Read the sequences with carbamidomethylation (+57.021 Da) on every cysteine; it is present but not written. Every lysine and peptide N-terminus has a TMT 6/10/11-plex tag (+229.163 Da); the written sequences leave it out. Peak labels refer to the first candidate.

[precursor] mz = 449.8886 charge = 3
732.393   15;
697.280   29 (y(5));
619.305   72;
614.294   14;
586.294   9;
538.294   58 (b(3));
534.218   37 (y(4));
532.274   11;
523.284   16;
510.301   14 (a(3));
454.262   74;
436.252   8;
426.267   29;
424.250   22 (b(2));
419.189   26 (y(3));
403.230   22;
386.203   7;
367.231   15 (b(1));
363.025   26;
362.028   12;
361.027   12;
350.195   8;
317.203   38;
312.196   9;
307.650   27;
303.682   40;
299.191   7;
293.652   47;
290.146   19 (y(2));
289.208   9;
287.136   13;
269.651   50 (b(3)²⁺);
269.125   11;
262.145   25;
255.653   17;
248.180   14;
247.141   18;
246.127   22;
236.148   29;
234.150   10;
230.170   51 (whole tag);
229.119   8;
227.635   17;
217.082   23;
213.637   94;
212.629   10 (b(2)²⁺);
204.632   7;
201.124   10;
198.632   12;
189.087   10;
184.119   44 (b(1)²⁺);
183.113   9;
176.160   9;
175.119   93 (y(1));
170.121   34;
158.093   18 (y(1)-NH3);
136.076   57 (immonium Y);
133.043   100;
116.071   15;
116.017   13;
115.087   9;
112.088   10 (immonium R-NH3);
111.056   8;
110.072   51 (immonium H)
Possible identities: {"HGNIYDEDR": "firm"}
Chemical formula: C54[13C]4H87N16[15N]O20; Monoisotopic mass: 1346.6418 Da; Precursor error: +1.6 ppm; Bonds covered: 8 of 8; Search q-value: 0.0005; Source protein: Sushi domain-containing protein (LOC101085428, A0ABI7WAM4); Organism: Felis catus; Stretches of unproven order: none
Probably co-isolated: SHCISEVER (3+, m/z 449.23): y(3) 403.230, b(2) 454.262, y(4) 532.274, b(3) 614.294, y(5) 619.305, y(6) 732.393

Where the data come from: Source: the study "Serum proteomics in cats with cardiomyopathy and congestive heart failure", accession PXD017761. The specimen is from Felis catus. Experimental condition: material: serum. The proteins were cleaved with trypsin. MS/MS acquired on Q Exactive.